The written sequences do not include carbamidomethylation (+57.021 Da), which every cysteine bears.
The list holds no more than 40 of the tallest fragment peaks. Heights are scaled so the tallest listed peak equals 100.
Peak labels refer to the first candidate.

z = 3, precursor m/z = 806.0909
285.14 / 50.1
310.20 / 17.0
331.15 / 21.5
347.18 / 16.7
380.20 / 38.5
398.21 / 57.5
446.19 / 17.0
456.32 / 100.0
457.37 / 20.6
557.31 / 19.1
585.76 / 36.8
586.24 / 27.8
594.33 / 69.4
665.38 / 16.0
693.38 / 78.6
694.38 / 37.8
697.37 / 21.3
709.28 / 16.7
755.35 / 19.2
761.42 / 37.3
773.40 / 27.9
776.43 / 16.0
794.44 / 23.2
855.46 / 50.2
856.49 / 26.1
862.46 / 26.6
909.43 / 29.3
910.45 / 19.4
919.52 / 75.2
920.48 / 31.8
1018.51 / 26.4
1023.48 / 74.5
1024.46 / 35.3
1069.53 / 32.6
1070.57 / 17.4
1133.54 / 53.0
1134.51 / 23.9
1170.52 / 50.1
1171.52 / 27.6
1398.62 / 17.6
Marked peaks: y4 (456.32); y5 +T (557.31); y7 +GM(+15.99) (761.42); y8 +T (862.46); y9 +G (919.52); y10 +V (1018.51); y11 +D (1133.54); y13++ +FI (697.37); b2 +HF (285.14); b3 +L (398.21); b5 +PV (594.33); b6 +V (693.38); b6++ (347.18); b7 +T (794.44); b8 +D (909.43); b9 +N (1023.48); b10 +F (1170.52); b10++ (585.76); b12 +ID (1398.62); b3-H2O (380.20); b7-H2O (776.43); a6 (665.38); y4 iso1 (457.37); b6 iso1 (694.38); b8 iso1 (910.45); y9 iso1 (920.48); b9 iso1 (1024.46); y11 iso1 (1134.51); b10 iso1 (1171.52)
Peptide matches:
1. HFLPVVTDNFIDVGTGM(+15.99)TPLVK: confident
Molecular formula: C111H174N26O32S | Mass error: +0.0 ppm | Matched intensity: 81% | Organism: Trichodesmium erythraeum

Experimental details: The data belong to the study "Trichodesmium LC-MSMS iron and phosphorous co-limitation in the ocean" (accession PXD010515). The sample was obtained from Trichodesmium erythraeum IMS101. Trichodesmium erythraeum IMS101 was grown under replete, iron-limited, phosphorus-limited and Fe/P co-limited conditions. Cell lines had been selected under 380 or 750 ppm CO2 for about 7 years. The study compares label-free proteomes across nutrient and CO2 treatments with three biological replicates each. Recorded for this sample: strain: IMS101. Proteolytic enzyme: trypsin. Source instrument: Orbitrap Fusion. Expect fragment mass errors of up to 0.5 m/z.